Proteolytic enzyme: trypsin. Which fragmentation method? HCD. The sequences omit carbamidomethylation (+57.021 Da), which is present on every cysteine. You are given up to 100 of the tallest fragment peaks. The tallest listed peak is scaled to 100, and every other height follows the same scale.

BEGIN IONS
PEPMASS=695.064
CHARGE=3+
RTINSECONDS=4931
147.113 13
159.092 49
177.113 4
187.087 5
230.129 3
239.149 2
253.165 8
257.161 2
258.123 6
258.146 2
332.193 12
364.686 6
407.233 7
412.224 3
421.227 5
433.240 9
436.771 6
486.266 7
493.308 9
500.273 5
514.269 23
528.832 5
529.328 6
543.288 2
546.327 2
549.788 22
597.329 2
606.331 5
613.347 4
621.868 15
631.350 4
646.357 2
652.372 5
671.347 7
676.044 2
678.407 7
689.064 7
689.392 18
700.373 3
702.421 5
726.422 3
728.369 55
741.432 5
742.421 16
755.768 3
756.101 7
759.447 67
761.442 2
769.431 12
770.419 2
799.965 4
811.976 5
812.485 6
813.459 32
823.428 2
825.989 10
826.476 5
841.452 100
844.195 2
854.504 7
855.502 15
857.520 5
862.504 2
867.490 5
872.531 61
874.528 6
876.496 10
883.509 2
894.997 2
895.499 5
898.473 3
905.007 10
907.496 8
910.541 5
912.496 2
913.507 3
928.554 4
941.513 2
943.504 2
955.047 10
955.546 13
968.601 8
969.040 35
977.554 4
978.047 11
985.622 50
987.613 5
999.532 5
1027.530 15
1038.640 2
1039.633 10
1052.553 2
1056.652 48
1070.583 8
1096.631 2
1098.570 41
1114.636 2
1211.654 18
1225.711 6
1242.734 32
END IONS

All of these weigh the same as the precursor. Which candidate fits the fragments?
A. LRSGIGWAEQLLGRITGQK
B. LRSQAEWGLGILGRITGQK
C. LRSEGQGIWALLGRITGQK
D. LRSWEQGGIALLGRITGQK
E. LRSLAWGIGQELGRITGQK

Best fit: C
The matched b and y ions number 24 for A, 21 for B, 33 for C, 24 for D and 16 for E.

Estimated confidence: secure
Labelled peaks:
147.113  y(1)
332.193  y(3)
433.240  y(4)
546.327  y(5)
702.421  y(6)
759.447  y(7)
872.531  y(8)
436.771  y(8)++
985.622  y(9)
493.308  y(9)++
1056.652  y(10)
528.832  y(10)++
1242.734  y(11)
621.868  y(11)++
678.407  y(12)++
907.496  y(17)++
486.266  b(4)
543.288  b(5)
671.347  b(6)
728.369  b(7)
364.686  b(7)++
841.452  b(8)
421.227  b(8)++
1027.530  b(9)
514.269  b(9)++
1098.570  b(10)
549.788  b(10)++
1211.654  b(11)
606.331  b(11)++
769.431  b(14)++
876.496  b(16)++
905.007  b(17)++
969.040  b(18)++
257.161  y(2)-H2O
258.146  y(2)-NH3
741.432  y(7)-H2O
742.421  y(7)-NH3
855.502  y(8)-NH3
1038.640  y(10)-H2O
1039.633  y(10)-NH3
1225.711  y(11)-NH3
253.165  b(2)-NH3
412.224  b(8)-H2O++
597.329  b(11)-H2O++
867.490  b(16)-H2O++
700.373  a(7)
813.459  a(8)
999.532  a(9)
689.064  precursor-H2O+++
689.392  precursor-NH3+++
230.129  int WA-CO
258.123  int WA
159.092  immonium W
529.328  y(10)++ 13C